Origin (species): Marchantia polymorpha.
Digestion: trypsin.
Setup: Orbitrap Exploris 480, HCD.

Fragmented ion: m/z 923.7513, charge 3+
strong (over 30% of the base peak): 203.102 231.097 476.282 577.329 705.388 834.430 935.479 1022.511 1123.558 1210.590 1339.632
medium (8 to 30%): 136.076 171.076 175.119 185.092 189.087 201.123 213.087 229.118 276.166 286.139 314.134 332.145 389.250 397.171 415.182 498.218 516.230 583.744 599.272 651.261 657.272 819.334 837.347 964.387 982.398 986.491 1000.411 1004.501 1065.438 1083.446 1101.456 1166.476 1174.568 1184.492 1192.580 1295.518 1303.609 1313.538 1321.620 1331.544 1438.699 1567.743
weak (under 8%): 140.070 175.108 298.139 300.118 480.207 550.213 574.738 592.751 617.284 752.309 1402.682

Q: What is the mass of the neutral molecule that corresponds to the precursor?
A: 2768.232 Da, found by subtracting 1.00728 from the m/z and multiplying the difference by 3.

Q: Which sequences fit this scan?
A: TETTTTSDYTTEVESTSTEQTSLTR
Assignment confidence: firm
Also possible: none close

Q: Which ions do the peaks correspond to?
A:
136.076,imm. Y
171.076,internal-TS-H2O
175.119,y1
189.087,internal-TS
201.123,internal-SL
203.102,a2
213.087,b2-H2O
229.118,internal-EV
231.097,b2
276.166,y2
314.134,b3-H2O
332.145,b3
389.250,y3
415.182,b4-H2O
476.282,y4
516.230,b5-H2O
577.329,y5
705.388,y6
819.334,b8-H2O
834.430,y7
837.347,b8
935.479,y8
982.398,b9-H2O
1000.411,b9
1004.501,y9-H2O
1022.511,y9
1083.446,b10-H2O
1101.456,b10
1123.558,y10
1184.492,b11-H2O
1192.580,y11-H2O
1210.590,y11
1313.538,b12-H2O
1321.620,y12-H2O
1331.544,b12
1339.632,y12
1438.699,y13
1567.743,y14

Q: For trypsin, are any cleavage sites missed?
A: It has none.

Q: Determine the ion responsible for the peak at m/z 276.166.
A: m/z 276.166 represents y2, namely the last 2 residues (TR), charge 1+.

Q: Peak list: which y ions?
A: y1, y2, y3, y4, y5, y6, y7, y8, y9, y10, y11, y12, y13 and y14.

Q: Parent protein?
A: Diacylglycerol kinase (Mp_1g28540, A0AAF6AV93), residues 146 to 170 (other genes whose proteins hold it: 1).